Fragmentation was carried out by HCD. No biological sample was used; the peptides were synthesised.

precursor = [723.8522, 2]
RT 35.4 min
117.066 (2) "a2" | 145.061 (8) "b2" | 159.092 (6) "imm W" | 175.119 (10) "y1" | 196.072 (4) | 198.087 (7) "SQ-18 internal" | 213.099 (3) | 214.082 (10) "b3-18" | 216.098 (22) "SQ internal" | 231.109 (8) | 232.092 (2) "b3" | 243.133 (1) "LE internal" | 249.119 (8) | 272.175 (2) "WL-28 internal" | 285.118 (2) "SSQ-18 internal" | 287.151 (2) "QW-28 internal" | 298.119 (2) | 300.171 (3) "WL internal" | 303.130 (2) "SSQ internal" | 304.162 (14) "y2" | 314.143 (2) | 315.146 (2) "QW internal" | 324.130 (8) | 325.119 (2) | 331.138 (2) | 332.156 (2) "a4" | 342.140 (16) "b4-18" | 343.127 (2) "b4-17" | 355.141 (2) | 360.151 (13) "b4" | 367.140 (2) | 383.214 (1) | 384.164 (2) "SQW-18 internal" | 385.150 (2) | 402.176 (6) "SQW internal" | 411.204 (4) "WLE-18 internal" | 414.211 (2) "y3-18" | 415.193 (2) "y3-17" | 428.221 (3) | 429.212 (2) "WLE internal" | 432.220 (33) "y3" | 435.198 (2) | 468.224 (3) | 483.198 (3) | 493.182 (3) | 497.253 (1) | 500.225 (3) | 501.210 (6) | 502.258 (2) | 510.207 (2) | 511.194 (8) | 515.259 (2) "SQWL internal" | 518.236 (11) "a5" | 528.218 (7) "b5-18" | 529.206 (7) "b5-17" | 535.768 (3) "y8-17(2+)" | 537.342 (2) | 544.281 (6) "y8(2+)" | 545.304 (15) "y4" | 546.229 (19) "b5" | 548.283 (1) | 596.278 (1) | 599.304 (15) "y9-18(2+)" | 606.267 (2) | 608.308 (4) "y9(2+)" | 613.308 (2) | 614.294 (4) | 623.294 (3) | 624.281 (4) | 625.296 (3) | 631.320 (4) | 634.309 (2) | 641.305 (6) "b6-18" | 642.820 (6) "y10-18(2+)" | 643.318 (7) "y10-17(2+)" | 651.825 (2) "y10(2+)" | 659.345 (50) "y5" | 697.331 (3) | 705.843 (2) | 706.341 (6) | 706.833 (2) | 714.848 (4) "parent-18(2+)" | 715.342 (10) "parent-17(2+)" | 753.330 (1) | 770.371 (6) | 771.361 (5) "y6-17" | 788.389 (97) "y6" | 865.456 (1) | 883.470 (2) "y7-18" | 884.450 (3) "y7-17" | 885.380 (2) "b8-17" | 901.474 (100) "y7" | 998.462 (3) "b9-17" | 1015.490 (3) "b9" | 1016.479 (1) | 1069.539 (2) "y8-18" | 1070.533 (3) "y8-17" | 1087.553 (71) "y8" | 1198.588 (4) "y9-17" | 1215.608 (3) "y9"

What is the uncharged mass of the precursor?
With 1.00728 as the proton mass, (m/z − 1.00728) × 2 = 1445.690 Da.

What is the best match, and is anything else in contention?
* GSSQWLENIQER, 99%